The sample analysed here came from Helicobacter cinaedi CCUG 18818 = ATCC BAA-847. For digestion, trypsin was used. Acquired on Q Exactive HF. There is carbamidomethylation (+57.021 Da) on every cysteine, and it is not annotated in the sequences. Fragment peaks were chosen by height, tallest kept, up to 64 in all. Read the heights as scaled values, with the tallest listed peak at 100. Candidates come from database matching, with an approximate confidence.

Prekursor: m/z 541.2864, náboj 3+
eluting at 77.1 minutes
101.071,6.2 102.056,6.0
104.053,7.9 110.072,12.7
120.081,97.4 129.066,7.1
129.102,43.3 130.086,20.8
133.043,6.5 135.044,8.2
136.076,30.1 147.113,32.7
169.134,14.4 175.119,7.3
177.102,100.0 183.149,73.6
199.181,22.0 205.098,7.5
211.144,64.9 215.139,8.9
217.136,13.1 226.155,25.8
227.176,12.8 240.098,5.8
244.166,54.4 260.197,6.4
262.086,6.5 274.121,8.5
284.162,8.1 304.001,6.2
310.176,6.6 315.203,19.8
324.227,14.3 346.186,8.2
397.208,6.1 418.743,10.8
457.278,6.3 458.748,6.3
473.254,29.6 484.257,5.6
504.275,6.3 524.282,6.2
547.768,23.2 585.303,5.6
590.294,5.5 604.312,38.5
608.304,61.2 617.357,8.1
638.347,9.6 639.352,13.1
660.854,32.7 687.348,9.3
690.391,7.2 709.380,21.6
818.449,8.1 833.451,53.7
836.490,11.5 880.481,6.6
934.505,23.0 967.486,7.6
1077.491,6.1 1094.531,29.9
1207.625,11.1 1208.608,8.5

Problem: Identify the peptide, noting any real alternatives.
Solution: GFPLICTPKPNSYK
Probability correct: 99%

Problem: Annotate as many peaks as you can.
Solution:
ion	m/z
y1	147.113
y2	310.176
y3	397.208
y5	608.304
y7	833.451
y8	934.505
y9	1094.531
y9++	547.768
y10	1207.625
y10++	604.312
y11++	660.854
y12++	709.380
y12+++	473.254
b2	205.098
y1-H2O	129.102
y1-NH3	130.086
y5-H2O	590.294
y8-H2O++	458.748
b11-NH3	1208.608
a2	177.102
internal PL-CO	183.149
internal LI-CO	199.181
internal PL	211.144
internal PK	226.155
internal LI	227.176
internal CT	262.086
internal IC	274.121
internal PLI	324.227
internal PLIC	484.257
internal PKPNS	524.282
internal PLICT	585.303
internal PKPNSY	687.348
Imm-F	120.081
Imm-C(cam)	133.043
Imm-Y	136.076